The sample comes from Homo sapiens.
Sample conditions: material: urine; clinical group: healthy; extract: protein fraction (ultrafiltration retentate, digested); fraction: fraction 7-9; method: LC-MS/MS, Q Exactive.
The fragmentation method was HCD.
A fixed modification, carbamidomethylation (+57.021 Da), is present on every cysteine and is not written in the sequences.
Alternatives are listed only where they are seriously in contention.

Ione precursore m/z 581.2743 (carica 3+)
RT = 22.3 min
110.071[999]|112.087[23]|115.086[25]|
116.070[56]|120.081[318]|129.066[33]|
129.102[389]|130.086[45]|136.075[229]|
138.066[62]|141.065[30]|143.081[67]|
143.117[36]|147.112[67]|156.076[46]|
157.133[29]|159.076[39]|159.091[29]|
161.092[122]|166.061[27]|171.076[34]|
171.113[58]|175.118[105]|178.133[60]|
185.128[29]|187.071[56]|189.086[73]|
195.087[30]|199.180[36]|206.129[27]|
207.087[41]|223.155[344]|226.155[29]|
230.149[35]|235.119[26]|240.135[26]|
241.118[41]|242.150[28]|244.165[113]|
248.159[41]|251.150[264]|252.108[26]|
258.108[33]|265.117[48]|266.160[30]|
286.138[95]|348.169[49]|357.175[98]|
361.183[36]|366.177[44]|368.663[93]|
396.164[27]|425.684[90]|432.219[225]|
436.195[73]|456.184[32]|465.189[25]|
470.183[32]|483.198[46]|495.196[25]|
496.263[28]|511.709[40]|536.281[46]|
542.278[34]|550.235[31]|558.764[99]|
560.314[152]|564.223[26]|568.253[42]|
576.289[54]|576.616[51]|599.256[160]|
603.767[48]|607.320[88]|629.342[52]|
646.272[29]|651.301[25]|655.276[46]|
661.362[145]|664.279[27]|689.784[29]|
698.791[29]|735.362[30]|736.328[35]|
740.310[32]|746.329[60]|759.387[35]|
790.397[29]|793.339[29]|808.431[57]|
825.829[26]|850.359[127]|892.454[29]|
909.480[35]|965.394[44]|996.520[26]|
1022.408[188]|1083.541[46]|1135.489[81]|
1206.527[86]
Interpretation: HLN(deam)AVALGDGGHYTCR
Probability: 99%
Runners-up: none found
Modified residues: deamidation on N3; Theoretical neutral mass: 1740.8002 Da; Precursor error: +0.5 ppm; Protein match: Alpha-1B-glycoprotein (A1BG, P04217); Position in protein: 265-280; Species: Homo sapiens
Peak annotations: y1 = 175.118 | y3 = 436.195 | y4 = 599.256 | y5^2 = 368.663 | y6 = 793.339 | y7 = 850.359 | y7^2 = 425.684 | y8 = 965.394 | y8^2 = 483.198 | y9 = 1022.408 | y9^2 = 511.709 | y10 = 1135.489 | y10^2 = 568.253 | y11 = 1206.527 | y11^2 = 603.767 | y14^2 = 746.329 | b2 = 251.150 | b3 = 366.177 | b5 = 536.281 | b6 = 607.320 | b9 = 892.454 | b3-18 = 348.169 | a2 = 223.155 | AV-28 internal = 143.117 | AL-28 internal = 157.133 | N(deam)A-28 internal = 159.076 | AV internal = 171.113 | AL internal = 185.128 | N(deam)A internal = 187.071 | GH internal = 195.087 | AVA internal = 242.150 | GGH internal = 252.108 | YT internal = 265.117 | N(deam)AV internal = 286.138 | N(deam)AVA internal = 357.175 | imm H = 110.071 | imm R-17 = 112.087 | imm Y = 136.075